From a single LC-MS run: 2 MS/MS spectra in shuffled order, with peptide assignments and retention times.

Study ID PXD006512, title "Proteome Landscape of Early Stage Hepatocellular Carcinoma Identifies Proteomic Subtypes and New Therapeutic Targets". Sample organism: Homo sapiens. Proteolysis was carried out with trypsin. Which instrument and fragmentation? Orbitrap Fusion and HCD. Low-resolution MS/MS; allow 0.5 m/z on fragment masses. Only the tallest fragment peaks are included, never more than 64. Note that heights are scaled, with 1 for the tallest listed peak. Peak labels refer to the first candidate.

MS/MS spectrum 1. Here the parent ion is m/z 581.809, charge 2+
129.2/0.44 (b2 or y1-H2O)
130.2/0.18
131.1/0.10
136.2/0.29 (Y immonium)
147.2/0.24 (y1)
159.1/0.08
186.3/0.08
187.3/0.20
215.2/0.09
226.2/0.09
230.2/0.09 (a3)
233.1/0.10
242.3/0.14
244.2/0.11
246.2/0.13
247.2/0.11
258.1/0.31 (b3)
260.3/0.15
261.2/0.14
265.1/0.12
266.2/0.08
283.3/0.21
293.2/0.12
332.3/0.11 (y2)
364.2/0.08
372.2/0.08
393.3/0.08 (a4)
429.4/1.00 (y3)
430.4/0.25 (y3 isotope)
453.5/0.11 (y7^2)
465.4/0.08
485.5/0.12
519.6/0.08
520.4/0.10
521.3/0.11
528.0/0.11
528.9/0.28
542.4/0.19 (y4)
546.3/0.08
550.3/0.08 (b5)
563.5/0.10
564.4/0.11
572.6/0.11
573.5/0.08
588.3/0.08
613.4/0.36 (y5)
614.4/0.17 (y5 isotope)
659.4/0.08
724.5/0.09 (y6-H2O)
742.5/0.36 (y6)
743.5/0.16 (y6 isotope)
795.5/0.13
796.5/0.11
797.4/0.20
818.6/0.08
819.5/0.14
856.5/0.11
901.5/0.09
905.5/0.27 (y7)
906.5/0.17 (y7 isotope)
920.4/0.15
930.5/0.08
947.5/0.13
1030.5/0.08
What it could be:
#1 AGEYEALPK[+57.0215]K	fairly high, 90%
Elution time: 14.6 minutes

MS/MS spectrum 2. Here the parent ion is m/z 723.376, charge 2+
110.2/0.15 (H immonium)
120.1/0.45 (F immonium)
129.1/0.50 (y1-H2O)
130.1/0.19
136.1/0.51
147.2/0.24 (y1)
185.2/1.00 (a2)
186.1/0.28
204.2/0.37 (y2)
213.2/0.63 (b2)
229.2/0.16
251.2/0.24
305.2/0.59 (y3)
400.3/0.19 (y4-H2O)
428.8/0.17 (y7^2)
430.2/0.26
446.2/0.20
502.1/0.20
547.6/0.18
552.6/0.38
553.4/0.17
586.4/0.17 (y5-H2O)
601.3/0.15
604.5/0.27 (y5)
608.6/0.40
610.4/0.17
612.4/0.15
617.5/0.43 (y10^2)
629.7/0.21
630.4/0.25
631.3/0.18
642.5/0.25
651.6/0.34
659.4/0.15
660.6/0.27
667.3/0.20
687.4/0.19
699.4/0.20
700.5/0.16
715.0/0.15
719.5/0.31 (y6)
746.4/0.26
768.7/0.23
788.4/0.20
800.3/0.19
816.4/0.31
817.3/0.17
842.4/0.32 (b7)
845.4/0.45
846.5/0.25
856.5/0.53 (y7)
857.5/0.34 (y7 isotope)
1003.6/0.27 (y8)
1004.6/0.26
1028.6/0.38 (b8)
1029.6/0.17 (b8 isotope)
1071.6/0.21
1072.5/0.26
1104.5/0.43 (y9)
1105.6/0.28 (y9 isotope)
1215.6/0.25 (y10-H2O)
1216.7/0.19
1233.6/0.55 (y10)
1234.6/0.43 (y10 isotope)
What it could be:
#1 LVETFHDWITGK	high, 99%
Elution time: 56.9 minutes